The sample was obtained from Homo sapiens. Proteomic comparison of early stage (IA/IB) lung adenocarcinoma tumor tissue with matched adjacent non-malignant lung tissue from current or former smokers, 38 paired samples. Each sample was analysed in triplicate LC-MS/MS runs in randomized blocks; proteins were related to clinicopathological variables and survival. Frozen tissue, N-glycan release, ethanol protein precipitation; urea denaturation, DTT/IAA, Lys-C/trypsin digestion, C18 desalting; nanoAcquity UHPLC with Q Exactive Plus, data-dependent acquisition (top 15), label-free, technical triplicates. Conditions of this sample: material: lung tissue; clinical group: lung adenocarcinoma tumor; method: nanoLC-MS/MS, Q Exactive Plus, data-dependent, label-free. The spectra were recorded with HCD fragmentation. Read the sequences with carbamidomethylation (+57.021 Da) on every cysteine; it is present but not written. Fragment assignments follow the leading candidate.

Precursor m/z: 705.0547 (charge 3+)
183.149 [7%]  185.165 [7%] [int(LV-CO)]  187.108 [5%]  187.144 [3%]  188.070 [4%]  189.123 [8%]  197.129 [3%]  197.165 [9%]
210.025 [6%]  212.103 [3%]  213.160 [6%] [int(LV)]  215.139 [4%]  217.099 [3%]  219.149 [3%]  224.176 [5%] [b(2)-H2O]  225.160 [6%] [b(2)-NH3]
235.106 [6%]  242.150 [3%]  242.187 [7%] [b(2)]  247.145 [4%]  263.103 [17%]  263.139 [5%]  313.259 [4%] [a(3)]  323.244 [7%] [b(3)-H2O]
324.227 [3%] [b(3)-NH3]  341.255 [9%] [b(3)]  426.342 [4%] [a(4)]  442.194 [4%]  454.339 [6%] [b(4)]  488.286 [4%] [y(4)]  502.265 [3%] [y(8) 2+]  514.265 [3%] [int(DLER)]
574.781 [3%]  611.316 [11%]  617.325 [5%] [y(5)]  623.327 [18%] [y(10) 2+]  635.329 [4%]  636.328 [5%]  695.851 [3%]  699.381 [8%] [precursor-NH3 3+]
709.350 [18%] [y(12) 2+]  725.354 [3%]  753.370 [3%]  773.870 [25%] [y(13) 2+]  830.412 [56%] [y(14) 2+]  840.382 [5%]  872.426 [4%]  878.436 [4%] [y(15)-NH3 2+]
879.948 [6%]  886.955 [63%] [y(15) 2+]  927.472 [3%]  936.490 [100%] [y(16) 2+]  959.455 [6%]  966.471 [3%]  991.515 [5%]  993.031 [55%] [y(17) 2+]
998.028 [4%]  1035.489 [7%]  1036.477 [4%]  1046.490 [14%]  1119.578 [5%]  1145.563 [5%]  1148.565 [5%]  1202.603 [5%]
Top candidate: KLVIIEGDLERTEERAEL
Posterior probability: 99%
Modified residues: none; Elemental formula: C91H157N25O32; Monoisotopic mass: 2112.1426 Da; Precursor mass error: -0.2 ppm; Intensity explained: 67%; Protein's organism: Homo sapiens; Measured neutral mass: 2112.142 Da; Order taken from the database: G7-D8, L9-E10, R11-E13, R15-L18